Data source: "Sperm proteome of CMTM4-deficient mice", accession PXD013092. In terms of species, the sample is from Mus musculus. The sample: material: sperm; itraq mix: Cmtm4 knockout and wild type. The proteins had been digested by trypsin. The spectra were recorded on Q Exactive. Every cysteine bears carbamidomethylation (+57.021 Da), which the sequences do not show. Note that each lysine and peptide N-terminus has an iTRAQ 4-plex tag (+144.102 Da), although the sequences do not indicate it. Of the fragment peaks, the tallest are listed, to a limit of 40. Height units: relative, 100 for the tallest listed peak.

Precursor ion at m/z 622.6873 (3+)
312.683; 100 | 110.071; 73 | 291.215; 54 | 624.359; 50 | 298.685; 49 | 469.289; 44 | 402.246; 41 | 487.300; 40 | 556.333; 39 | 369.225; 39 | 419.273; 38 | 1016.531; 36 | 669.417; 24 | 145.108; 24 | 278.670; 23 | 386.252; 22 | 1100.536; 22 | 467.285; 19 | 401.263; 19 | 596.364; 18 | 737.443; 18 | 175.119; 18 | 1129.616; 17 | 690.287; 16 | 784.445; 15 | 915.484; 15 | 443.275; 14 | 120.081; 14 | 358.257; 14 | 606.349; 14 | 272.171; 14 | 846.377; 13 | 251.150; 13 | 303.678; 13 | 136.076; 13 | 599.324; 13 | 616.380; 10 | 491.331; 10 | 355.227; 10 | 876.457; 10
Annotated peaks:
y1 +K	291.215
y2 +Q	419.273
y3 +H	556.333
y3^2	278.670
y4 +L	669.417
y5 +D	784.445
y6 +M	915.484
y7 +T	1016.531
y8 +I	1129.616
b3 +AGL	386.252
b4 +T	487.300
b5 +H	624.359
b5^2	312.683
b6 +I	737.443
b6^2	369.225
b10^2	599.324
y2-H2O	401.263
y2-NH3	402.246
b4-H2O	469.289
b5-H2O	606.349
b5-H2O^2	303.678
b8-H2O^2	467.285
a3	358.257
a5	596.364
HI internal	251.150
immonium H	110.071
tag ion	145.108
Shortlist:
* AGLTHIITMDLHQK (low)
* AGLTHLITMDLHQK (low)
The I/L forms fit the peaks equally well.